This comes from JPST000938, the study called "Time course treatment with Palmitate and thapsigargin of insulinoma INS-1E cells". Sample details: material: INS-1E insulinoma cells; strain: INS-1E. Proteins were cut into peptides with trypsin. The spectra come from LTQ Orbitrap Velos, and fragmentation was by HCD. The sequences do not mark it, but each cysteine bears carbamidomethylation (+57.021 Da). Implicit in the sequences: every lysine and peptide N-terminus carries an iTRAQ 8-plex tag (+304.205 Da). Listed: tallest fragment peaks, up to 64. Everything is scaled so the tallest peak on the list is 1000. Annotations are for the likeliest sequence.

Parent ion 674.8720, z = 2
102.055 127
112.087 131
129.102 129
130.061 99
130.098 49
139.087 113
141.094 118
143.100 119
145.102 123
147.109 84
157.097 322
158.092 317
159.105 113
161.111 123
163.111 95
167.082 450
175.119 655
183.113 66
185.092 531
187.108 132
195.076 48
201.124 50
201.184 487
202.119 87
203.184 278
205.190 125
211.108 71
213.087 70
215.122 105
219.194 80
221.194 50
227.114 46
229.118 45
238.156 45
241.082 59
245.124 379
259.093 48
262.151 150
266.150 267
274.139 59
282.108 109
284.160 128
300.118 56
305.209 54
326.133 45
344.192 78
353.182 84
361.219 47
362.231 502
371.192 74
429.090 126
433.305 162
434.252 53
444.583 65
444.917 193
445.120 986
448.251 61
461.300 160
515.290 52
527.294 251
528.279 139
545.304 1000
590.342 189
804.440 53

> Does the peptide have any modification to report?
None.

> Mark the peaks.
102.055 imm(E) | 112.087 imm(R-NH3) | 158.092 y1-NH3 | 175.119 y1 | 245.124 y2-NH3 | 262.151 y2 | 266.150 int PSV-H2O | 274.139 int SVS | 282.108 int DPS-H2O | 284.160 int PSV | 300.118 int DPS | 305.209 whole tag | 344.192 y3-NH3 | 361.219 y3 | 362.231 b1 | 371.192 int PSVS | 433.305 a2 | 448.251 y4 | 461.300 b2 | 527.294 y5-H2O | 528.279 y5-NH3 | 545.304 y5 | 590.342 b3 | 804.440 b5

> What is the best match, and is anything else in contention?
GVEVDPSVSR - almost certain

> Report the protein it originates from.
Nephrocystin 1 (Nphp1, A0ABK0LIM9, Rattus norvegicus), residues 517 to 526 (not unique: other genes encoding it, 1).

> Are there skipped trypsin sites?
Zero missed sites.